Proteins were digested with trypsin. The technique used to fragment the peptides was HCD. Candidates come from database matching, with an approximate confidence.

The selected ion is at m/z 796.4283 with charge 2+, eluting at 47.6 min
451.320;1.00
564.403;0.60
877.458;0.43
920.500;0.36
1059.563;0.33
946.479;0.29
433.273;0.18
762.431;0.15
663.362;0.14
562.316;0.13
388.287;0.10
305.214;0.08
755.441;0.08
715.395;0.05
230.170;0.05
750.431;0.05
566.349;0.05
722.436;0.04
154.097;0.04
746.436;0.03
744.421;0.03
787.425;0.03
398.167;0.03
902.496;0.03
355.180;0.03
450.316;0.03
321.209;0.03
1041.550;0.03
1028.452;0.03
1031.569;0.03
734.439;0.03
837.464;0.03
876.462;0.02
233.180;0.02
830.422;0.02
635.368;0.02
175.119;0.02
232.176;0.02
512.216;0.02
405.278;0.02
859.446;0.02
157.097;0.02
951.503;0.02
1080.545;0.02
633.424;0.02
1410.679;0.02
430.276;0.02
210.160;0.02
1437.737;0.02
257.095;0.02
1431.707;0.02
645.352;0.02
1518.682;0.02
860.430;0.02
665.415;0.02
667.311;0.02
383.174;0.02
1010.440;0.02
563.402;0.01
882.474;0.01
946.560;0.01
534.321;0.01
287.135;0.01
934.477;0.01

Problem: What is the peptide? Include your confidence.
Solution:
* [TMTpro]-QETVDC[Trioxidation]LK[TMTpro] (prob. 90%)

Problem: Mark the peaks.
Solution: 305.21 [tag ion]; 405.28 [a(1)]; 433.27 [b(1)]; 451.32 [y(1)]; 534.32 [a(2)]; 562.32 [b(2)]; 564.40 [y(2)]; 635.37 [a(3)]; 645.35 [b(3)-H2O]; 663.36 [b(3)]; 715.40 [y(3)]; 734.44 [a(4)]; 744.42 [b(4)-H2O]; 762.43 [b(4)]; 787.43 [parent-H2O++]; 830.42 [y(4)]; 859.45 [b(5)-H2O]; 860.43 [b(5)-NH3]; 877.46 [b(5)]; 1010.44 [b(6)-H2O]; 1028.45 [b(6)]

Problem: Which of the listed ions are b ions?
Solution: b1, b2, b3, b4, b5 and b6.

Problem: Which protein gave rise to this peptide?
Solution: Calcium/calmodulin-dependent protein kinase type II subunit alpha (Camk2a, P11798), residues 284 to 291; number of other genes with the same peptide: 1.